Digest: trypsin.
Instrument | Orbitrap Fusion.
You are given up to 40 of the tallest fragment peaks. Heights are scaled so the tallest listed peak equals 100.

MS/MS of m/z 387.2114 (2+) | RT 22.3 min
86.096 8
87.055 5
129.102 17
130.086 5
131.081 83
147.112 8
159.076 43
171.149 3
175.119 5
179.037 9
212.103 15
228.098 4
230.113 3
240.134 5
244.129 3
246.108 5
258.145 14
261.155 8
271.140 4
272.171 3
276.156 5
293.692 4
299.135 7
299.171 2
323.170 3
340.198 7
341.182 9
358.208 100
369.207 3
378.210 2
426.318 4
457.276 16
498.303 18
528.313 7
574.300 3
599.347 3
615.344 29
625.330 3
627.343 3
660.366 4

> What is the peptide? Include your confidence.
SASAVPNK
Assignment confidence: 99%
Next best: n/a

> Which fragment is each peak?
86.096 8 n/a
87.055 5 imm N
129.102 17 y(1)-H2O
130.086 5 y(1)-NH3
131.081 83 a(2)
147.112 8 y(1)
159.076 43 b(2)
171.149 3 n/a
175.119 5 n/a
179.037 9 n/a
212.103 15 internal PN
228.098 4 b(3)-H2O
230.113 3 internal ASA
240.134 5 internal SAV-H2O
244.129 3 y(2)-NH3
246.108 5 b(3)
258.145 14 internal SAV
261.155 8 y(2)
271.140 4 n/a
272.171 3 n/a
276.156 5 n/a
293.692 4 n/a
299.135 7 b(4)-H2O
299.171 2 y(6)-H2O++
323.170 3 n/a
340.198 7 y(3)-H2O
341.182 9 y(3)-NH3
358.208 100 y(3)
369.207 3 n/a
378.210 2 n/a
426.318 4 n/a
457.276 16 y(4)
498.303 18 n/a
528.313 7 y(5)
574.300 3 n/a
599.347 3 n/a
615.344 29 y(6)
625.330 3 n/a
627.343 3 n/a
660.366 4 n/a

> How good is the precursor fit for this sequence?
The calculated value is m/z 387.2112, and the resulting error is +0.4 ppm.

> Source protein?
Large ribosomal subunit protein uL11 (rplK, C0DBQ9, [Clostridium] asparagiforme), residues 87 to 94.